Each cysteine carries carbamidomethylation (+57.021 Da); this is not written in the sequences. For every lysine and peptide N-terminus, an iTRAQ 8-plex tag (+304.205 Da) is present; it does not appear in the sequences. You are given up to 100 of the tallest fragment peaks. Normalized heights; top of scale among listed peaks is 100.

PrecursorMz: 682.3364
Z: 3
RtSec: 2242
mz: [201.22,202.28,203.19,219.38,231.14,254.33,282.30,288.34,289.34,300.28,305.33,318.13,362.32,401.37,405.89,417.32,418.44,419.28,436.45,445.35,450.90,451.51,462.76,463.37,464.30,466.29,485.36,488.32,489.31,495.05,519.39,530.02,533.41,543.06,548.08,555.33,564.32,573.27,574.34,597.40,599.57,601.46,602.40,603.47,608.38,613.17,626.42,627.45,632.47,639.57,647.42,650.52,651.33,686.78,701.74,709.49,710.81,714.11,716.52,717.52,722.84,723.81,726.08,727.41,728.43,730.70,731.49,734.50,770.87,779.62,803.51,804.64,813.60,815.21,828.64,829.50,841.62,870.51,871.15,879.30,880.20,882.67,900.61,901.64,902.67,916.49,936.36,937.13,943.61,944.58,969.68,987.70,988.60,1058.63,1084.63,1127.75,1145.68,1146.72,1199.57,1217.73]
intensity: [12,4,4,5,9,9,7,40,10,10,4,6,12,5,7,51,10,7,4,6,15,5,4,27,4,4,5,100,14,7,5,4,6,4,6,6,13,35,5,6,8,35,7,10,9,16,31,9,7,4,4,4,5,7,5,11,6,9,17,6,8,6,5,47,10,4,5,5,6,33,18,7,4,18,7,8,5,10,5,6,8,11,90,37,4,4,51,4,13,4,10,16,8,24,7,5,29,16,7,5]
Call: GTYTTDDSPSDIAEIR (confidence 99%)
Modified residues: only the fixed ones | Molecular formula: C79[13C]7H137N22[15N]O34 | Precursor mass error: -1.5 ppm | Share of listed intensity explained: 73% | Bond coverage: 15 of 15 | Measured neutral mass: 2043.987 Da
Peak identities: 288.34: y2, 417.32: y3, 488.32: y4, 601.46: y5, 716.52: y6, 803.51: y7, 900.61: y8, 450.90: y8^2, 987.70: y9, 1217.73: y11, 362.32: b1, 463.37: b2, 626.42: b3, 727.41: b4, 828.64: b5, 943.61: b6, 1058.63: b7, 1145.68: b8, 573.27: b8^2, 722.84: b11^2, 779.62: b12^2, 815.21: b13^2, 936.36: b15^2, 1084.63: y10-H2O, 445.35: b2-H2O, 608.38: b3-H2O, 709.49: b4-H2O, 564.32: b8-H2O^2, 613.17: b9-H2O^2, 714.11: b11-H2O^2, 870.51: b14-H2O^2, 418.44: y3+i, 464.30: b2+i, 489.31: y4+i, 602.40: y5+i, 627.45: b3+i, 717.52: y6+i, 728.43: b4+i, 804.64: y7+i, 901.64: y8+i, 944.58: b6+i, 988.60: y9+i, 1146.72: b8+i

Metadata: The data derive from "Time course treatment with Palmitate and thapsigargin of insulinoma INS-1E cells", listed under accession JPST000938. Material from Rattus rattus was analysed. Recorded for this sample: material: INS-1E insulinoma cells; strain: INS-1E. The protease used was trypsin. Run on LTQ Orbitrap Velos, fragmented with CID. Expect fragment mass errors of up to 0.5 m/z.